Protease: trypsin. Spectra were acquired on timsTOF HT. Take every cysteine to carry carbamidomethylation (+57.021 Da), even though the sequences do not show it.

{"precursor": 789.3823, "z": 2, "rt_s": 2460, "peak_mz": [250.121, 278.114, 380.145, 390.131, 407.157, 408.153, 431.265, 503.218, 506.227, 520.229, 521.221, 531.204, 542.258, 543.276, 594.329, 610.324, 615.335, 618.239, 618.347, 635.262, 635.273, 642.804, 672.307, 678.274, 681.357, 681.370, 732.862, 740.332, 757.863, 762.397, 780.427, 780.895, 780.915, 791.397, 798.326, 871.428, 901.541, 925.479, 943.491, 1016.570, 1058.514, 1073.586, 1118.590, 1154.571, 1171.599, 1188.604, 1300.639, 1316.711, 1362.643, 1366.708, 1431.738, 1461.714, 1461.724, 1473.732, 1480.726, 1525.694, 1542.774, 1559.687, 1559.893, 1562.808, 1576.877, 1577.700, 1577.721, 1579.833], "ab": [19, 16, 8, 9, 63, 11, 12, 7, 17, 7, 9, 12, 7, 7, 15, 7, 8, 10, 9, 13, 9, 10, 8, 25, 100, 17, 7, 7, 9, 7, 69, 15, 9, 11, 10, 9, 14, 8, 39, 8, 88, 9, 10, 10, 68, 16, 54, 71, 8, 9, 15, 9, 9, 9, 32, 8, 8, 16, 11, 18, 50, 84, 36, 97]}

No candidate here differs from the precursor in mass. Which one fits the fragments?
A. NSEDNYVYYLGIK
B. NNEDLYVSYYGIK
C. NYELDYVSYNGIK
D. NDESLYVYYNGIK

C, peptide NYELDYVSYNGIK. Matched ions (b and y): 0 for A, 0 for B, 12 for C and 3 for D.

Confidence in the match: 0.99
Peak labels: 250.121 a2; 278.114 b2; 390.131 b3-17; 407.157 b3; 431.265 y4; 503.218 b4-17; 521.221 internal YELD; 594.329 y5; 618.239 b5-17; 635.262 b5; 681.357 y6; 780.427 y7; 798.326 b6; 925.479 y8-18; 943.491 y8; 1058.514 y9; 1154.571 y10-17; 1171.599 y10; 1300.639 y11